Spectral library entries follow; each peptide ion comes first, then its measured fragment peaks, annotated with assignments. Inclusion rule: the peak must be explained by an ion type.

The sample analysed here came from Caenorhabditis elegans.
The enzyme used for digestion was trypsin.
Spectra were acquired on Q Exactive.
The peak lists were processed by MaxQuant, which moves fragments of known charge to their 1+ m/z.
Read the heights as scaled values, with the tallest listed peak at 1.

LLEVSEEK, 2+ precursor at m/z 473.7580
```
147.113,0.246 y1+
199.072,0.023 internal SE-H2O
199.180,1.000 a2+
201.123,0.063 internal EV-CO
211.106,0.012 internal EV-H2O
215.139,0.283 internal LE-CO
217.081,0.084 internal SE
225.123,0.127 internal LE-H2O
227.175,0.277 b2+
229.118,0.020 internal EV
241.082,0.115 internal EE-H2O
243.134,0.116 internal LE
258.145,0.167 y2-H2O+
259.092,0.139 internal EE
276.155,0.273 y2+
298.140,0.021 internal EVS-H2O
316.149,0.012 internal EVS
346.123,0.062 internal SEE
356.218,0.018 b3+
387.187,0.050 y3-H2O+
405.198,0.032 y3+
445.195,0.018 internal EVSE
492.229,0.312 y4+
591.300,0.327 y5+
702.329,0.240 y6-H2O+
720.341,0.953 y6+
833.425,0.405 y7+
```
ID confidence: secure

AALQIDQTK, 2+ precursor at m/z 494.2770
```
143.082,0.300 b2+
147.113,0.327 y1+
157.134,0.206 internal AL-CO
185.129,0.062 internal AL
230.151,0.062 y2-H2O+
242.150,0.392 internal LQ
248.161,0.200 y2+
256.166,0.071 b3+
357.175,0.048 internal QID
357.694,0.086 y6-H2O++
358.207,0.075 y3-H2O+
359.194,0.084 y3-NH3+
376.221,0.135 y3+
423.240,0.042 y7++
491.246,0.363 y4+
604.330,1.000 y5+
714.379,0.115 y6-H2O+
715.364,0.695 y6-NH3+
732.391,0.559 y6+
845.473,0.321 y7+
```
ID confidence: secure